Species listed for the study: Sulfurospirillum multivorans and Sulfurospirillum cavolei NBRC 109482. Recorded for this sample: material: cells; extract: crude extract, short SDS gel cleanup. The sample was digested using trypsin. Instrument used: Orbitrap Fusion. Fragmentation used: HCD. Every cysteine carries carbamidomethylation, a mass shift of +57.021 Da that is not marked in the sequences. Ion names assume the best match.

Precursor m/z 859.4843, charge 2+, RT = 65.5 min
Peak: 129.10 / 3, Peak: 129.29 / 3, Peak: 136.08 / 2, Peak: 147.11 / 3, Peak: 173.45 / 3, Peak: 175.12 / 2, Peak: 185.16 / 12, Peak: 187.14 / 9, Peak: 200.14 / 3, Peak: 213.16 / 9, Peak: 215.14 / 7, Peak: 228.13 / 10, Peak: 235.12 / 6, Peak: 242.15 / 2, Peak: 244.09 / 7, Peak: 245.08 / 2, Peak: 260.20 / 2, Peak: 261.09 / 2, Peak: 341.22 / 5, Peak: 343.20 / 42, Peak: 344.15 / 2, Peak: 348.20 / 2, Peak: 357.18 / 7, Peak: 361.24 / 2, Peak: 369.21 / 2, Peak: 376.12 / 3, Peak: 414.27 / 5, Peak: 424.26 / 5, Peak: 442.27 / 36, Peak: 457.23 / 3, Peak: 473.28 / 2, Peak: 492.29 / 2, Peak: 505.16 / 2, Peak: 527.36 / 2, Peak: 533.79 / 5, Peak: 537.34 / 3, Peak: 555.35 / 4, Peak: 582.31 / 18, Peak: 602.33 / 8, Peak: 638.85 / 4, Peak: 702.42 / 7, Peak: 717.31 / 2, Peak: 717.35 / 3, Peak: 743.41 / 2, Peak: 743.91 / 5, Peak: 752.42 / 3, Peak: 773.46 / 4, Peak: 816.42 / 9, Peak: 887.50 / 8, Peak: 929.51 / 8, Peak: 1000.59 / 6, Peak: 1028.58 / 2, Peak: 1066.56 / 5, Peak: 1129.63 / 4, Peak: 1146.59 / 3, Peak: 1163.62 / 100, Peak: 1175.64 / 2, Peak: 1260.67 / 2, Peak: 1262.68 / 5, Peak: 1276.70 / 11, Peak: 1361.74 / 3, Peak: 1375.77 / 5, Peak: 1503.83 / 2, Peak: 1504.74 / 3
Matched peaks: {"y1 +R": 175.12, "y4 +IAN": 473.28, "y5 +E": 602.33, "y6 +D": 717.35, "y7 +V": 816.42, "y8 +I": 929.51, "y9 +H": 1066.56, "y9++": 533.79, "y10 +P": 1163.62, "y10++": 582.31, "y11 +I": 1276.70, "y11++": 638.85, "y12 +V": 1375.77, "y13 +Q": 1503.83, "y13++": 752.42, "b2 +TI": 215.14, "b3 +Q": 343.20, "b4 +V": 442.27, "b5 +I": 555.35, "y10-NH3": 1146.59, "y13-H2O++": 743.41, "y13-NH3++": 743.91, "b4-H2O": 424.26, "b5-H2O": 537.34, "a2": 187.14, "a4": 414.27, "a5": 527.36, "internal QV-CO": 200.14, "internal QV": 228.13, "internal PH": 235.12, "internal IQ": 242.15, "internal DE": 245.08, "internal IQV": 341.22, "internal VDE": 344.15, "internal IPH": 348.20}
Assignment: TIQVIPHIVDEIANR
Probability: 0.99
Next best: none close
Modifications: none; Formula: C76H128N22O23; Precursor error: +1.0 ppm; Intensity explained: 75%; Bonds covered: 11 of 14; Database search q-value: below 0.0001; Source protein: CTP synthase (pyrG, A0AA86E141); Protein positions: 115-129; Organism: Sulfurospirillum multivorans; Residues the ladder does not order: T1-I2, I12-N14
Another precursor seems to contribute: IVEDMEINAPIMTIK [z=2] - y1 147.11, b2 213.16, y2 260.20, y3 361.24, b4 457.23, y4 492.29, y6 702.42, b6 717.31, y7 773.46, y8 887.50, y9 1000.59, y10 1129.63, y11 1260.67, y13 1504.74